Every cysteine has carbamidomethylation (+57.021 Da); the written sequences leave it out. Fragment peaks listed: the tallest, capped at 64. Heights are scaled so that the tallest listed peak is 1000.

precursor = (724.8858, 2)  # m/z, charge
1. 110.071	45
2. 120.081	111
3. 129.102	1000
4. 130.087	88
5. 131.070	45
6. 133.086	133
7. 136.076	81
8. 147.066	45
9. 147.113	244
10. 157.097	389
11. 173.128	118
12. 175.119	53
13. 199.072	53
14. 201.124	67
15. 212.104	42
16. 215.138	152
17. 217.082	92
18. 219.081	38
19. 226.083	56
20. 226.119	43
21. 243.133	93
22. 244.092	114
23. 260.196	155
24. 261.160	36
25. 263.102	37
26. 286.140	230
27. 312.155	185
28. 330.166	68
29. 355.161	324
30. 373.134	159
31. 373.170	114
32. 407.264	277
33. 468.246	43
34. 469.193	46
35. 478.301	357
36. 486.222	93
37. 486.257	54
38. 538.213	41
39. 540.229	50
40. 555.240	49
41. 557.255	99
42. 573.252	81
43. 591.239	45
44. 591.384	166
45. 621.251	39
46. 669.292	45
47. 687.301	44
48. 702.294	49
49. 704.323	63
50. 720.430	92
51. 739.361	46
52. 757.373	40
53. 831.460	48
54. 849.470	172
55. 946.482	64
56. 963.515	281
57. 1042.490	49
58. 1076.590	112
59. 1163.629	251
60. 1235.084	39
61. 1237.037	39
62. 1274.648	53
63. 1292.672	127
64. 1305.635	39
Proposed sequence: [+43.0058]-IESLNEEIAFLK (confidence 0.99)
Modifications: carbamylation on the N-terminus; Formula: C65H105N15O22; Bond coverage: 11 of 11; Source protein: Desmin (DES, P17661); Protein's organism: Homo sapiens; Precursor neutral mass: 1447.757 Da
Peak labels: 147.113 y(1) | 260.196 y(2) | 407.264 y(3) | 478.301 y(4) | 591.384 y(5) | 720.430 y(6) | 849.470 y(7) | 963.515 y(8) | 1076.590 y(9) | 1163.629 y(10) | 1292.672 y(11) | 157.097 b(1) | 286.140 b(2) | 373.170 b(3) | 486.257 b(4) | 130.087 y(1)-NH3 | 831.460 y(7)-H2O | 946.482 y(8)-NH3 | 1274.648 y(11)-H2O | 355.161 b(3)-H2O | 468.246 b(4)-H2O | 129.102 a(1) | 173.128 int SL-CO | 199.072 int ES-H2O | 201.124 int SL | 215.138 int EI-CO | 217.082 int ES | 226.083 int NE-H2O | 243.133 int EI | 244.092 int NE | 261.160 int FL | 312.155 int ESL-H2O | 330.166 int ESL | 373.134 int NEE | 486.222 int LNEE | 120.081 Imm-F

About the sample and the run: The sample was obtained from Homo sapiens. The protein sample was treated with trypsin for digestion. Fragmentation by HCD.